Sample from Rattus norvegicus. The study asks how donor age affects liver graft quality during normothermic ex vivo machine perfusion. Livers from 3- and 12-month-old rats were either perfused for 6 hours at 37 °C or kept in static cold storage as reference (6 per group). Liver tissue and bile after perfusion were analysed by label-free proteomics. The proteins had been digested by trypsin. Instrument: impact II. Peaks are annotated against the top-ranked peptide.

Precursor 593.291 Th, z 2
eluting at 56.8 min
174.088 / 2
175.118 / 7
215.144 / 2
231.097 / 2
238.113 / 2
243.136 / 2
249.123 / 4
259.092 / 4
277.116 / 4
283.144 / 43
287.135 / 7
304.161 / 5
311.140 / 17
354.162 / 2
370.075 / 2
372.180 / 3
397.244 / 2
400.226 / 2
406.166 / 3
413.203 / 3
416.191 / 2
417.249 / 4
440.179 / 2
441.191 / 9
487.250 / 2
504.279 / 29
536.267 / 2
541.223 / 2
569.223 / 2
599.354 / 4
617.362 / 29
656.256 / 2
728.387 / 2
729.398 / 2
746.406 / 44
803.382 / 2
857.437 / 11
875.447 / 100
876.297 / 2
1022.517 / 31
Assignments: y1 = 175.118, internal-EE-CO = 231.097, internal-EL = 243.136, internal-FE-CO = 249.123, internal-EE = 259.092, internal-FE = 277.116, a2 = 283.144, y2-NH3 = 287.135, y2 = 304.161, b2 = 311.140, internal-EEL = 372.180, y3-NH3 = 400.226, y3 = 417.249, b3 = 440.179, y4-NH3 = 487.250, y4 = 504.279, b4 = 569.223, y5-H2O = 599.354, y5 = 617.362, y6-H2O = 728.387, y6 = 746.406, y7-H2O = 857.437, y7 = 875.447, y8 = 1022.517
Possible sequences:
1. YFEELSLER [0.99]
Modifications: none
Formula: C54H80N12O18
Monoisotopic mass: 1184.5714 Da
Share of listed intensity explained: 91%
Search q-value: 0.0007
Taxon: Rattus norvegicus